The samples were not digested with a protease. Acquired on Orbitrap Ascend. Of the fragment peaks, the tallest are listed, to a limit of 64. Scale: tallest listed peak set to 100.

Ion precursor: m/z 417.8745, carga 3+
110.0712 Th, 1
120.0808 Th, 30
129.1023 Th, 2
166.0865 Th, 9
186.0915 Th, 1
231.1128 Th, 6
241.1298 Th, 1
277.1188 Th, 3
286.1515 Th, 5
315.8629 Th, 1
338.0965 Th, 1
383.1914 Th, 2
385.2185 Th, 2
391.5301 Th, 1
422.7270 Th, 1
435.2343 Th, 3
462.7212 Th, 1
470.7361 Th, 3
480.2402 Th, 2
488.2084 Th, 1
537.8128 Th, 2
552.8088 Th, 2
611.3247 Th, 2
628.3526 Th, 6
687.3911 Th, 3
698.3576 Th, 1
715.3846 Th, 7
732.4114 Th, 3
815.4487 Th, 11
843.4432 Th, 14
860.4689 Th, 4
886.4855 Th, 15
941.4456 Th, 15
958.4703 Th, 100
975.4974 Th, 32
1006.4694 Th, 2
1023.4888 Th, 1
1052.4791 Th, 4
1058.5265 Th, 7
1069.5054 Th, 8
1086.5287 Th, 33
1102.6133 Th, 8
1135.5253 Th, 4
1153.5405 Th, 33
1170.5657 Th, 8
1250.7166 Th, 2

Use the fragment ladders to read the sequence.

The precursor is at m/z 417.8745, its charge is 3+, and its neutral mass is 1250.602 Da.

Beginning at a proton (1.007), read the b ions from the N-terminus:
b2 286.1515: +285.1442 = maybe E + R, or V + W; order not shown
b3 385.2185: +99.0670 = V
b5 628.3526: +243.1341 = maybe D + K, or R + S; order not shown
b6 715.3846: +87.0320 = S
b7 843.4432: +128.0586 = Q
b8 958.4703: +115.0271 = D
b9 1086.5287: +128.0584 = Q
MH+ less water exceeds the last b ion by 147.07, corresponding to F

These singly charged ions give only part of the sequence: [gap 285.1442]V[gap 243.1341]SQDQF.

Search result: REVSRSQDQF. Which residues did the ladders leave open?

285.1442 = RE (calculated 285.144)
243.1341 = SR (calculated 243.133)
The whole peptide comes to 1250.600 Da, against 1250.602 measured.

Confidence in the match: near certain
Peak assignments:
b(8) 958.4703
b(9) 1086.5287
immonium F 120.0808
b(8)-NH3 941.4456
b(7) 843.4432
a(7) 815.4487
y(1) 166.0865
b(9)-NH3 1069.5054
b(6) 715.3846
b(5) 628.3526
b(2) 286.1515
y(2)-NH3 277.1188
a(6) 687.3911
b(8)-H2O++ 470.7361
b(3) 385.2185
b(5)-NH3 611.3247
b(6)-NH3 698.3576